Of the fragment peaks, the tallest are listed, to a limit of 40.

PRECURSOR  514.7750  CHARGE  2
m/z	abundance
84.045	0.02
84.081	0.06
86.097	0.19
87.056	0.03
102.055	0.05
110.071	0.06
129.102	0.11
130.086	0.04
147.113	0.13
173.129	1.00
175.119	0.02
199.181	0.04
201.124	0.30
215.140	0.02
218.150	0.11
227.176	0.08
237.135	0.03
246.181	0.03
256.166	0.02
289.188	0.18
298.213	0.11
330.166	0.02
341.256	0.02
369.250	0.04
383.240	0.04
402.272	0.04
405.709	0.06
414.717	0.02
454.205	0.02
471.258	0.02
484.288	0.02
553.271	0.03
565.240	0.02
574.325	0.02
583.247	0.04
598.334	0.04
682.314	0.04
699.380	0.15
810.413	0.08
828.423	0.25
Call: SLETNTHVK
Confidence: 0.99
Mods: none; Calculated mass: 1027.5298 Da; Error: +5.5 ppm; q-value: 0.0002; Source protein: Tropomodulin-2 (Tmod2, Q9JKK7); Organism: Mus musculus; Measured neutral mass: 1027.535 Da; Order not shown by the fragments: none
Explained peaks: y1 +K = 147.113, y2 +V = 246.181, y3 +H = 383.240, y4 +T = 484.288, y5 +N = 598.334, y6 +T = 699.380, y7 +E = 828.423, y7(2+) = 414.717, y8(2+) +L = 471.258, b2 +SL = 201.124, b3 +E = 330.166, y1-18 = 129.102, y1-17 = 130.086, y7-18 = 810.413, y7-18(2+) = 405.709, a2 = 173.129, HV internal = 237.135, TNTH internal = 454.205, imm E-18 = 84.045, imm K-17 = 84.081, imm L/I = 86.097, imm N = 87.056, imm E = 102.055, imm H = 110.071

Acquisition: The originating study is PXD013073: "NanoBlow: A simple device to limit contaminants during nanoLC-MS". Species of origin: Mus musculus. Conditions of this sample: material: brain tryptic digest; dose: 500 ng peptide injected. The digest was prepared with trypsin. Measured on Q Exactive (HCD).